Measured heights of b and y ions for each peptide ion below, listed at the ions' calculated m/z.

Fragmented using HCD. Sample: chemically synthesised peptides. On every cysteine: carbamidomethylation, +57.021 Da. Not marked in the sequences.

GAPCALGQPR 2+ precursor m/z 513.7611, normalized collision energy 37
(129.066, 4) (b2) | (175.119, 5) (y1) | (226.119, 1) (b3) | (272.172, 16) (y2) | (386.149, 2) (b4) |
(400.230, 3) (y3) | (401.205, 5) (y7²⁺) | (449.732, 35) (y8²⁺) | (457.186, 2) (b5) | (457.252, 47) (y4) |
(570.336, 46) (y5) | (627.292, 2) (b7) | (641.373, 100) (y6) | (801.404, 93) (y7) | (898.456, 16) (y8)

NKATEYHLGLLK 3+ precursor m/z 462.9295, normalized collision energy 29
(147.113, 71) (y1) | (187.144, 2) (y3²⁺) | (260.197, 28) (y2) | (314.182, 9) (b3) | (340.726, 26) (y6²⁺) |
(373.281, 5) (y3) | (415.230, 5) (b4) | (422.258, 51) (y7²⁺) | (422.701, 19) (b7²⁺) | (430.302, 55) (y4) |
(479.243, 31) (b8²⁺) | (486.779, 12) (y8²⁺) | (507.754, 42) (b9²⁺) | (537.303, 100) (y9²⁺) | (543.386, 67) (y5) |
(544.273, 11) (b5) | (564.296, 25) (b10²⁺) | (572.822, 77) (y10²⁺) | (620.838, 6) (b11²⁺) | (636.869, 75) (y11²⁺) |
(680.445, 30) (y6) | (707.336, 15) (b6) | (843.509, 25) (y7) | (957.479, 4) (b8) | (972.551, 12) (y8) |
(1014.500, 6) (b9) | (1073.599, 12) (y9) | (1144.636, 8) (y10)

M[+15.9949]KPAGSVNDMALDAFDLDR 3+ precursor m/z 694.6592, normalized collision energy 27
(175.119, 9) (y1) | (276.138, 12) (b2) | (290.146, 5) (y2) | (401.200, 4) (b8²⁺) | (403.230, 13) (y3) |
(444.228, 1) (b4) | (458.713, 66) (b9²⁺) | (482.740, 4) (y8²⁺) | (518.257, 28) (y4) | (524.234, 14) (b10²⁺) |
(559.752, 21) (b11²⁺) | (583.779, 1) (y10²⁺) | (588.281, 7) (b6) | (616.294, 5) (b12²⁺) | (641.293, 8) (y11²⁺) |
(665.325, 48) (y5) | (673.808, 12) (b13²⁺) | (687.349, 12) (b7) | (709.326, 3) (b14²⁺) | (736.362, 48) (y6) |
(801.392, 5) (b8) | (851.389, 100) (y7) | (903.920, 3) (y17²⁺) | (916.419, 27) (b9) | (964.473, 58) (y8) |
(1035.510, 40) (y9) | (1047.460, 7) (b10) | (1118.497, 20) (b11) | (1166.551, 4) (y10) | (1281.578, 3) (y11)

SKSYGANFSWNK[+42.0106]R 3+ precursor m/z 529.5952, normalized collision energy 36
(175.119, 17) (y1) | (216.134, 13) (b2) | (303.166, 2) (b3) | (323.177, 2) (y4²⁺) | (345.224, 10) (y2) |
(366.693, 1) (y5²⁺) | (428.203, 2) (b8²⁺) | (459.267, 74) (y3) | (523.251, 3) (b5) | (594.288, 12) (b6) |
(645.347, 100) (y4) | (708.331, 30) (b7) | (732.379, 81) (y5) | (855.400, 2) (b8) | (879.447, 14) (y6)

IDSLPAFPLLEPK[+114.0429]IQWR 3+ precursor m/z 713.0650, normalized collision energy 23
(229.118, 10) (b2) | (316.150, 13) (b3) | (429.234, 9) (b4) | (471.269, 7) (y6²⁺) | (535.791, 1) (y7²⁺) |
(697.401, 10) (y10²⁺) | (768.427, 3) (b13²⁺) | (770.935, 5) (y11²⁺) | (806.454, 2) (y12²⁺) | (854.980, 100) (y13²⁺) |
(911.522, 4) (y14²⁺) | (941.532, 7) (y6) | (955.038, 16) (y15²⁺) | (1012.552, 6) (y16²⁺) | (1070.574, 3) (y7) |
(1183.658, 1) (y8) | (1393.795, 3) (y10)

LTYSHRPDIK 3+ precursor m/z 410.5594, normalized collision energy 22
(147.113, 7) (y1) | (215.139, 17) (b2) | (260.197, 43) (y2) | (379.701, 2) (b6²⁺) | (383.222, 5) (y6²⁺) |
(426.738, 11) (y7²⁺) | (472.277, 2) (y4) | (485.741, 47) (b8²⁺) | (508.270, 97) (y8²⁺) | (542.283, 2) (b9²⁺) |
(558.793, 100) (y9²⁺) | (852.469, 2) (y7)

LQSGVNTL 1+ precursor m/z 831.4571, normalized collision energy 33
(132.102, 1) (y1) | (233.150, 11) (y2) | (242.150, 100) (b2) | (329.182, 73) (b3) | (347.193, 19) (y3) |
(386.203, 31) (b4) | (446.261, 3) (y4) | (485.272, 47) (b5) | (503.282, 2) (y5) | (590.314, 19) (y6) |
(599.315, 11) (b6) | (700.362, 21) (b7) | (718.373, 5) (y7)

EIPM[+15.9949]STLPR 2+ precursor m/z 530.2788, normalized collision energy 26
(243.134, 3) (b2) | (272.172, 2) (y2) | (409.215, 100) (y7²⁺) | (573.336, 4) (y5) | (720.371, 1) (y6) |
(817.424, 15) (y7)

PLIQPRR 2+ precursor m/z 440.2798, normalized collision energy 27
(175.119, 75) (y1) | (211.144, 100) (b2) | (278.669, 10) (y4²⁺) | (324.228, 25) (b3) | (335.211, 48) (y5²⁺) |
(391.753, 35) (y6²⁺) | (428.273, 60) (y3) | (452.287, 22) (b4) | (556.331, 37) (y4) | (669.415, 52) (y5) |
(705.441, 37) (b6) | (782.500, 14) (y6)

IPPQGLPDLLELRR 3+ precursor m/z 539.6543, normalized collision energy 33
(175.119, 4) (y1) | (211.144, 7) (b2) | (222.656, 2) (y3²⁺) | (400.261, 13) (y6²⁺) | (444.304, 2) (y3) |
(493.277, 1) (b5) | (506.301, 5) (y8²⁺) | (591.354, 12) (y10²⁺) | (655.383, 9) (y11²⁺) | (703.909, 100) (y12²⁺) |
(752.436, 6) (y13²⁺) | (799.515, 4) (y6) | (1011.595, 3) (y8)